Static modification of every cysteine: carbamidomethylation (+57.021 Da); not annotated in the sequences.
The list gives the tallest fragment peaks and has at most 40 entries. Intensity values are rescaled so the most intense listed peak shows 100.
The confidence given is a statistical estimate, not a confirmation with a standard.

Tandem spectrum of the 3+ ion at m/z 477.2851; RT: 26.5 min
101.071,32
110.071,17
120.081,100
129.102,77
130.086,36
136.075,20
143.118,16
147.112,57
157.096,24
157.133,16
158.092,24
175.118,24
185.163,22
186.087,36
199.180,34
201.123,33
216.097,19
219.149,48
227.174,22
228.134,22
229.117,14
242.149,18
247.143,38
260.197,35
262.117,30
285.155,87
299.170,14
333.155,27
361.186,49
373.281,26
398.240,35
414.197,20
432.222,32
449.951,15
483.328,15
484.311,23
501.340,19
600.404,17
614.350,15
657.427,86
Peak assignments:
mz,ion
147.112,y1
260.197,y2
373.281,y3
501.340,y4
600.404,y5
657.427,y6
247.143,b2
361.186,b3
432.222,b4
129.102,y1-H2O
130.086,y1-NH3
483.328,y4-H2O
484.311,y4-NH3
219.149,a2
157.096,int. GV
158.092,int. NA-CO
186.087,int. NA
199.180,int. LL-CO
201.123,int. LD-CO
227.174,int. LL
228.134,int. VQ
229.117,int. LD
242.149,int. QL
262.117,int. FN
285.155,int. GVQ
299.170,int. NAL
333.155,int. FNA
398.240,int. IGVQ
414.197,int. NALD
101.071,imm Q
120.081,imm F
ID: VFNALDIGVQLLK
P(correct): 99%
Competing matches: none
Modifications: none; Mass error: -0.4 ppm; Explained intensity: 87%; Cleavages seen: 9 of 12; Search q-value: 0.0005; Observed mass: 1428.833 Da; Order taken from the database: V1-F2, L5-I7

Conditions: Protease: trypsin. Instrument: Q Exactive HF, HCD.